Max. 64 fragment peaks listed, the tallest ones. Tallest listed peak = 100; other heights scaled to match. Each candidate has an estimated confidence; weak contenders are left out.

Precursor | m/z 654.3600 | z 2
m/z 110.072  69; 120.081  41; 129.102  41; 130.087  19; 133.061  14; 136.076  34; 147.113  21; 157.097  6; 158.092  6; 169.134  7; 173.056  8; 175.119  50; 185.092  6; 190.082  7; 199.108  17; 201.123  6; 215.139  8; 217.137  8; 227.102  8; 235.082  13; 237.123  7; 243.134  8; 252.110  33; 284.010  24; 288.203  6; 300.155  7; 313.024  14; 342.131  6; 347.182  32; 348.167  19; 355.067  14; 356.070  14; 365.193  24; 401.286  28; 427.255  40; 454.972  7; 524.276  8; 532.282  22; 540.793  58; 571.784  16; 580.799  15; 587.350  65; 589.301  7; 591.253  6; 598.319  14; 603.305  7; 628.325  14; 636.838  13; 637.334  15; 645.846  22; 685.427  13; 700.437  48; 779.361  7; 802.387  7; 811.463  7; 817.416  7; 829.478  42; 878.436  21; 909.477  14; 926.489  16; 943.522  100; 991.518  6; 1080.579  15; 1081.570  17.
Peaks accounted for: 175.119 y1 +R, 288.203 y2 +I, 401.286 y3 +L, 587.350 y5 +GE, 700.437 y6 +I, 829.478 y7 +E, 943.522 y8 +N, 1080.579 y9 +H, 540.793 y9^2, 365.193 b3 +LNH, 158.092 y1-NH3, 811.463 y7-H2O, 926.489 y8-NH3, 532.282 y9-NH3^2, 589.301 y10-NH3^2, 347.182 b3-H2O, 348.167 b3-NH3, 591.253 b5-NH3, 645.846 p-NH3^2, 215.139 int EI-CO, 243.134 int EI, 252.110 int NH, 300.155 int EIG, 110.072 Imm-H
Assignment: LNHNEIGELIR
Reliability: high
Lower-ranked matches: none close
Modifications: none
Error: +4.7 ppm
Explained intensity: 55%
Source protein: U5 small nuclear ribonucleoprotein 200 kDa helicase (SNRNP200, O75643)
Taxon: Homo sapiens
Residues whose order the peaks leave open: L1-N2, G7-E8

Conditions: Organism of origin: Homo sapiens. Precursors were fragmented using HCD.